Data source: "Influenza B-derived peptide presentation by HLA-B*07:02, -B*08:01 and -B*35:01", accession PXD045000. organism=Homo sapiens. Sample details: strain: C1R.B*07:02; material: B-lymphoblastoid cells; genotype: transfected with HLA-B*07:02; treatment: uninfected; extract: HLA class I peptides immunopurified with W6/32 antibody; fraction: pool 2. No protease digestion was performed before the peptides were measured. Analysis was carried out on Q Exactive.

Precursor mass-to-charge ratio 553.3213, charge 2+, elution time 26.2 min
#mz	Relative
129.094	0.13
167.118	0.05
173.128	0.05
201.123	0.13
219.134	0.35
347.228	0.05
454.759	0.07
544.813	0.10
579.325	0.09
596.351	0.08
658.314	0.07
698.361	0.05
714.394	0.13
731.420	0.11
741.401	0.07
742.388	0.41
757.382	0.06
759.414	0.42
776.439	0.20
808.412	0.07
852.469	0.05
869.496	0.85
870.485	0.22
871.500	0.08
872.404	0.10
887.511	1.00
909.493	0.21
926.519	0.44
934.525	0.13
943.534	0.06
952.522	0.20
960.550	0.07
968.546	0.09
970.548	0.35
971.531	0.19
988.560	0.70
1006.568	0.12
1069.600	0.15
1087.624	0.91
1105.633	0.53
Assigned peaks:
  219.134 y2
  347.228 y3
  596.351 b5
  759.414 b6
  887.511 b7
  988.560 b8
  201.123 y2-H2O
  960.550 y8-NH3
  579.325 b5-NH3
  741.401 b6-H2O
  742.388 b6-NH3
  869.496 b7-H2O
  870.485 b7-NH3
  970.548 b8-H2O
  971.531 b8-NH3
  731.420 a6
  544.813 precursor-NH3²⁺
  1105.633 precursor
Likeliest peptide: QPRLTYKTV (confidence 0.99)
Elemental formula: C50H84N14O14 | Theoretical neutral mass: 1104.6291 Da | Mass error: -1.0 ppm | From protein: V-type proton ATPase subunit B, brain isoform (ATP6V1B2, P21281) | Taxon: Homo sapiens | Neutral mass: 1104.628 Da | Order not shown by the fragments: Q1-T5